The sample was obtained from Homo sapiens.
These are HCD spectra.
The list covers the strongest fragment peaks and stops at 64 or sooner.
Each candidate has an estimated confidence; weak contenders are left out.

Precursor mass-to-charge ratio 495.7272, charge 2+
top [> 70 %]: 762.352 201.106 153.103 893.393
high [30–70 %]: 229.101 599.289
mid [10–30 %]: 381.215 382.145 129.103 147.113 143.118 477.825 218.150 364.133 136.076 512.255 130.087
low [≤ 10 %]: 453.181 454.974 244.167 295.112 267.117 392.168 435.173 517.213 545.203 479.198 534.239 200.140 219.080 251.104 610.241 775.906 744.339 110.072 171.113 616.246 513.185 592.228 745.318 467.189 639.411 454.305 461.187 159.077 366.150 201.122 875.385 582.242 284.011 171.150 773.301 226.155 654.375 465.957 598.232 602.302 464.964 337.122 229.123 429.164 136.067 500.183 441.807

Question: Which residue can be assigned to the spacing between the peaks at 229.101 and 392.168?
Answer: The step is 163.067; tyrosine (Y) has residue mass 163.063 and matches it.

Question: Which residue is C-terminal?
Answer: The residue is lysine (K).

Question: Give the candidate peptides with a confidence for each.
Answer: PMYSMYAK, 99%

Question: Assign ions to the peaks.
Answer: 762.35 = y6; 201.11 = a2; 893.39 = y7; 229.10 = b2; 599.29 = y5; 381.22 = y3; 382.15 = internal-MYS; 129.10 = y1-H2O; 147.11 = y1; 218.15 = y2; 364.13 = internal-MYS-H2O; 136.08 = imm. Y; 512.26 = y4; 130.09 = y1-NH3; 453.18 = internal-SMYA; 295.11 = internal-MY; 267.12 = internal-MY-CO; 392.17 = b3; 479.20 = b4; 200.14 = y2-H2O; 219.08 = internal-SM; 251.10 = internal-YS; 610.24 = b5; 744.34 = y6-H2O; 513.19 = internal-MYSM; 592.23 = b5-H2O; 745.32 = y6-NH3; 461.19 = b4-H2O; 366.15 = internal-MYA; 201.12 = y2-NH3; 875.39 = y7-H2O; 582.24 = a5; 773.30 = b6

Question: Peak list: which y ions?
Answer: y1, y2, y3, y4, y5, y6 and y7.

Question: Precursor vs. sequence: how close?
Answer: By calculation the m/z is 495.7248, which means an error of +4.8 ppm.

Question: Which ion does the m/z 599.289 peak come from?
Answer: For m/z 599.289, the assignment is y5: the last 5 residues (SMYAK), charge 1+.